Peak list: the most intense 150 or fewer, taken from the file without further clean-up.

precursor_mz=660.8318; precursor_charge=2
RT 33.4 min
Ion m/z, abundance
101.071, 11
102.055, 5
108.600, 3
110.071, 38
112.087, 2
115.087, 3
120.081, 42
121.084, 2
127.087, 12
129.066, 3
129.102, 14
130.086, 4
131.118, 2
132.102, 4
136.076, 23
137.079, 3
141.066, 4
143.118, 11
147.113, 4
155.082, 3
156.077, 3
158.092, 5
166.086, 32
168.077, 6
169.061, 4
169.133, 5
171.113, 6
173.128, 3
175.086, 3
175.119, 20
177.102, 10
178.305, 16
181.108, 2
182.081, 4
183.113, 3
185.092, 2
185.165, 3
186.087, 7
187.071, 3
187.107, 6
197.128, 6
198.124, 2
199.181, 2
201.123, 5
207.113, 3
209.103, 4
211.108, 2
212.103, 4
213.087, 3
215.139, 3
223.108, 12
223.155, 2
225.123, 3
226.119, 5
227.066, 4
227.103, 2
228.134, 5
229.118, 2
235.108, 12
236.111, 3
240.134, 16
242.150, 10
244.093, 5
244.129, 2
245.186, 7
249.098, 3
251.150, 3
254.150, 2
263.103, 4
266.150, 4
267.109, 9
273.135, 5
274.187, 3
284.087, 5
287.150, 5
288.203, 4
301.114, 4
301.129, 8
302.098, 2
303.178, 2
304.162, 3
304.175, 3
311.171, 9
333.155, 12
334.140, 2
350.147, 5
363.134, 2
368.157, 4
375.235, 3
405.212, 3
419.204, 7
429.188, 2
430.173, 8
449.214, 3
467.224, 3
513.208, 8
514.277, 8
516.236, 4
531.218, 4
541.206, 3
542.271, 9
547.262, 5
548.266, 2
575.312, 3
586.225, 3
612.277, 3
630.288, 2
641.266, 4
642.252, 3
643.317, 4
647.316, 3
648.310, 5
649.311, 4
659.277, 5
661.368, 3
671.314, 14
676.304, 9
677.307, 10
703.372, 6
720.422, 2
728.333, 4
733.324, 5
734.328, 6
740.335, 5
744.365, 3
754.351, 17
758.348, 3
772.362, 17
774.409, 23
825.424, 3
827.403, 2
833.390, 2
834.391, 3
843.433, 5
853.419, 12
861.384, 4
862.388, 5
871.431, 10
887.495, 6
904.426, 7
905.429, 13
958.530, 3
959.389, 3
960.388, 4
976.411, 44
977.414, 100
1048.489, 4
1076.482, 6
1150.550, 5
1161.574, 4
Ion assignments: immonium Q = 101.071 | immonium E = 102.055 | immonium H = 110.071 | immonium F = 120.081 | immonium F+i = 121.084 | immonium Y = 136.076 | immonium Y+i = 137.079 | y1 = 166.086 | y2 = 223.108 | b2-NH3 = 225.123 | b2 = 242.150 | y3-H2O = 333.155 | y3-NH3 = 334.140 | int. HET-H2O = 350.147 | int. HET = 368.157 | b3 = 405.212 | int. QYH = 429.188 | int. YHE = 430.173 | int. HETV = 467.224 | a4 = 514.277 | int. YHET = 531.218 | b4 = 542.271 | a5 = 643.317 | b5 = 671.314 | a6 = 744.365 | b6-H2O = 754.351 | b6 = 772.362 | a7 = 843.433 | b7-H2O = 853.419 | b7 = 871.431
Interpretation: IQYHETVVQGF 99%
Calculated mass: 1319.6510 Da; Precursor error: -1.5 ppm; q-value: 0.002; From protein: 15-oxoprostaglandin 13-reductase (O3P69_007985, A0AAW0SZZ3); Protein positions: 302-312; Taxon: Scylla paramamosain

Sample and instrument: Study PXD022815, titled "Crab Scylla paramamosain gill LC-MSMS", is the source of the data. This sample is of Scylla paramamosain origin. For digestion, trypsin was used. Which instrument and fragmentation? Orbitrap Fusion Lumos and HCD.